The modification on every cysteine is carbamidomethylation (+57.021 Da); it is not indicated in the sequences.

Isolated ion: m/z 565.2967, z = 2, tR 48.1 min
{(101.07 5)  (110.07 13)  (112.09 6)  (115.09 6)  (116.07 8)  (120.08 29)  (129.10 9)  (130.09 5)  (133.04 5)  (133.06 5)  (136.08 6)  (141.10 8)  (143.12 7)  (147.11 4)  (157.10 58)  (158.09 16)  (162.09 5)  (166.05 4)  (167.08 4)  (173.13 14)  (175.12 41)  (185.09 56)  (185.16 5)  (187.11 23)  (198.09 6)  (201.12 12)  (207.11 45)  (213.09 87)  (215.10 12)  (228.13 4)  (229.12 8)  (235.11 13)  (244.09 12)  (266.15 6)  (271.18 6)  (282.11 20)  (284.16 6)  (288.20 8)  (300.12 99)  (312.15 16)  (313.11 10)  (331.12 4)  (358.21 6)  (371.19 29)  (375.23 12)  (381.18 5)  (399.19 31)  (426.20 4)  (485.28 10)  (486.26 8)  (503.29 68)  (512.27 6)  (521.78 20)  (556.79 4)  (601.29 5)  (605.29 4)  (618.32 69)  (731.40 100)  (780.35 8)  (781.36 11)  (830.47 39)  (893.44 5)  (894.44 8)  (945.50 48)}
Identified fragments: y1 +R = 175.12 | y2 +L = 288.20 | y3 +S = 375.23 | y4 +Q = 503.29 | y5 +D = 618.32 | y6 +I = 731.40 | y7 +V = 830.47 | y8 +D = 945.50 | y9^2+ +P = 521.78 | b2 +SP = 185.09 | b3 +D = 300.12 | b4 +V = 399.19 | b5 +I = 512.27 | y1-NH3 = 158.09 | y2-NH3 = 271.18 | y3-NH3 = 358.21 | y4-H2O = 485.28 | y4-NH3 = 486.26 | y5-NH3 = 601.29 | b2-H2O = 167.08 | b3-H2O = 282.11 | b4-H2O = 381.18 | a2 = 157.10 | a4 = 371.19 | SL-CO internal = 173.13 | DV-CO internal = 187.11 | SL internal = 201.12 | PD internal = 213.09 | DV internal = 215.10 | ID internal = 229.12 | DQ internal = 244.09 | PDV internal = 312.15 | DQS-H2O internal = 313.11 | DQS internal = 331.12 | imm. Q = 101.07 | imm. R-NH3 = 112.09
Best match: SPDVIDQSLR
How sure: 99%
Modifications: none
Matched intensity: 80%
Residues whose order the peaks leave open: none

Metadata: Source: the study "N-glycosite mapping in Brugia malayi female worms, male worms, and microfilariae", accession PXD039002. The sample was prepared from Brugia malayi. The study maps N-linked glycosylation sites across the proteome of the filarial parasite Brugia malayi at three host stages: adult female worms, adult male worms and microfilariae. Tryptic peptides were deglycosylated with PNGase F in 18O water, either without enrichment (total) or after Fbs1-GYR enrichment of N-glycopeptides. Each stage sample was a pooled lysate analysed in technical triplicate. Cleavage enzyme: trypsin. Fragmentation: HCD; instrument: Q Exactive.